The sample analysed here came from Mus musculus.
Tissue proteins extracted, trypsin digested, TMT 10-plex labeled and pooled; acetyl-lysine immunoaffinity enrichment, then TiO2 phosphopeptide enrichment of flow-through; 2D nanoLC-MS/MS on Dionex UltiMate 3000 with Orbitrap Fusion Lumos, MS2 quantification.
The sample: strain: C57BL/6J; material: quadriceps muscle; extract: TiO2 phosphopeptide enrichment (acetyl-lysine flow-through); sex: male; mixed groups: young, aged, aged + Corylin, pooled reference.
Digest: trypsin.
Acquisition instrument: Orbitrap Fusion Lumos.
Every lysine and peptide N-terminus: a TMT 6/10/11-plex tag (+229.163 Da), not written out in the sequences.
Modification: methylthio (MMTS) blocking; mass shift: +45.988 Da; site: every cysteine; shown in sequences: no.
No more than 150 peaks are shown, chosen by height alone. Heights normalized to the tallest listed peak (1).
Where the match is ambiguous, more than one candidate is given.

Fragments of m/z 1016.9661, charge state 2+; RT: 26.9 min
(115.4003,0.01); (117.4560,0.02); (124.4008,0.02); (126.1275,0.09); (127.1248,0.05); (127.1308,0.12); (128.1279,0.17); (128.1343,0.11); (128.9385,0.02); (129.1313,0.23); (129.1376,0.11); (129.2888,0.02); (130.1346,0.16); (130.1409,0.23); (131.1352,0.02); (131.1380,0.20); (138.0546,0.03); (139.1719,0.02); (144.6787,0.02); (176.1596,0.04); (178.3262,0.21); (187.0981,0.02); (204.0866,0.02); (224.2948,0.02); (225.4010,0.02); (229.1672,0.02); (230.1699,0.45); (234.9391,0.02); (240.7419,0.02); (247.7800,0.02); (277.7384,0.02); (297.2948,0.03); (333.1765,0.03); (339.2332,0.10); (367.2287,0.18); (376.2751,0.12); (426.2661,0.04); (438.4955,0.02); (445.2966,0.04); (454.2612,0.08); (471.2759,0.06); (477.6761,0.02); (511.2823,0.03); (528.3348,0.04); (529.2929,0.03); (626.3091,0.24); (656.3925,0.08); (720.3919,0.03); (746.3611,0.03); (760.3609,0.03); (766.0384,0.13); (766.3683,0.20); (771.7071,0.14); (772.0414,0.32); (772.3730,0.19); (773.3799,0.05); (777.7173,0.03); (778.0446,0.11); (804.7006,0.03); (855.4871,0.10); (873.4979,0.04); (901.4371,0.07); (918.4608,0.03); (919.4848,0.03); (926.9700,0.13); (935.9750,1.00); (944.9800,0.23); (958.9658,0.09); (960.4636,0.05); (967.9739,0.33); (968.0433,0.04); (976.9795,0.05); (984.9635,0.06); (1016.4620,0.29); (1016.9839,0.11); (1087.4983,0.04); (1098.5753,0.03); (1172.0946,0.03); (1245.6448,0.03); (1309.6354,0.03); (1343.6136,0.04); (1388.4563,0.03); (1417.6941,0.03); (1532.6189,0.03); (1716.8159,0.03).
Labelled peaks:
ion	m/z
y1 +K	376.2751
b1 +H	367.2287
b2 +S	454.2612
b3 +G	511.2823
b4 +D	626.3091
b7 +FGA	901.4371
b9 +DA	1087.4983
b12 +QGA	1343.6136
y2-H3PO4	445.2966
y5-H3PO4	720.3919
y7-H3PO4	919.4848
y11-H3PO4	1309.6354
a1	339.2332
a2	426.2661
p-H3PO4²⁺	967.9739
p-CH4SO²⁺	984.9635
intact tag	230.1699
tag reporter	126.1275
tag reporter	127.1248
tag reporter	127.1308
tag reporter	128.1279
tag reporter	128.1343
tag reporter	129.1313
tag reporter	129.1376
tag reporter	130.1346
tag reporter	130.1409
tag reporter	131.1352
tag reporter	131.1380
Assignment: HSGDFGADAQGAM[+15.9949]S[+79.9663]K - very strong
Modifications: oxidation on M13 and phosphorylation on S14 | Monoisotopic mass: 2031.9127 Da | Intensity explained: 43% | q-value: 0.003 | From protein: Myoglobin (Mb, P04247) | Position in protein: 120-134